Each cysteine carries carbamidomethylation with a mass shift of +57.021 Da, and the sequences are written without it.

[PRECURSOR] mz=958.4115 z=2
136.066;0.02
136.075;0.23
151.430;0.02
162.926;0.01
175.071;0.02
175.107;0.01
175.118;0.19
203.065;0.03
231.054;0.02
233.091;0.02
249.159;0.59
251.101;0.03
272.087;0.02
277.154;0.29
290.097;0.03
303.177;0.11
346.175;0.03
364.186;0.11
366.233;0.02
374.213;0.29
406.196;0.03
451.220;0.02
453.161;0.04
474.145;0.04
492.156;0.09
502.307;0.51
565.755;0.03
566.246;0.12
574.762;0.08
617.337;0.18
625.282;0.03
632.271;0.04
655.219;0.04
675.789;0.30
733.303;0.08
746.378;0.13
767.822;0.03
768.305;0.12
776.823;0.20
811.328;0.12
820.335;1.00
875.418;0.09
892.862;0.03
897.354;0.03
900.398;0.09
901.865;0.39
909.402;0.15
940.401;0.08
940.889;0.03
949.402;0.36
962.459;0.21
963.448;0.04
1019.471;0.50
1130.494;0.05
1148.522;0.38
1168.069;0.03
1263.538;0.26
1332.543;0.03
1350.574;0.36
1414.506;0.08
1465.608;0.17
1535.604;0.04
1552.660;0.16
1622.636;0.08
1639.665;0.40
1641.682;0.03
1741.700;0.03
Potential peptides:
1) IYSSDSDEGSEEDKAQR: 0.99
Precursor mass error: +0.3 ppm
Matched intensity: 90%
Backbone bonds with an ion: 16 of 16
Source protein: RNA polymerase-associated protein LEO1 (LEO1, Q8WVC0)
Species: Homo sapiens
Neutral mass: 1914.808 Da
Explained peaks: 136.075 (imm Y), 175.071 (int. SS), 175.118 (y(1)), 203.065 (int. SD), 233.091 (int. YS-H2O), 249.159 (a(2)), 251.101 (int. YS), 272.087 (int. SSD-H2O), 277.154 (b(2)), 290.097 (int. SSD), 303.177 (y(2)), 346.175 (b(3)-H2O), 364.186 (b(3)), 374.213 (y(3)), 451.220 (b(4)), 453.161 (int. YSSD), 502.307 (y(4)), 565.755 (y(10)-H2O 2+), 566.246 (b(5)), 574.762 (y(10) 2+), 617.337 (y(5)), 632.271 (y(11) 2+), 675.789 (y(12) 2+), 733.303 (y(13) 2+), 746.378 (y(6)), 767.822 (y(14)-H2O 2+), 768.305 (b(7)), 776.823 (y(14) 2+), 811.328 (y(15)-H2O 2+), 820.335 (y(15) 2+), 875.418 (y(7)), 892.862 (y(16)-H2O 2+), 897.354 (b(8)), 901.865 (y(16) 2+), 949.402 (precursor-H2O 2+), 962.459 (y(8)), 1019.471 (y(9)), 1130.494 (y(10)-H2O), 1148.522 (y(10)), 1263.538 (y(11)), 1350.574 (y(12)), 1414.506 (b(13)), 1465.608 (y(13)), 1535.604 (y(14)-NH3), 1622.636 (y(15)-NH3), 1639.665 (y(15)), 1741.700 (b(16))

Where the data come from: Sample organism: Homo sapiens. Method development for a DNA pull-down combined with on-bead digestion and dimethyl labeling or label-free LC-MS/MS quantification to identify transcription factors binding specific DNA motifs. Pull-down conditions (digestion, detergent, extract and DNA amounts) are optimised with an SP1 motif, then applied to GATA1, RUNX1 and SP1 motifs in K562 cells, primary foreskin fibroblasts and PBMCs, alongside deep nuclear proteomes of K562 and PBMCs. The sample: strain: K562; treatment: none (nuclear proteome); extract: nuclear extract, FASP digest; method: label-free, SAX fractionation; fraction: SAX pH 3. Enzyme used for proteolysis: trypsin. The fragments were produced by HCD.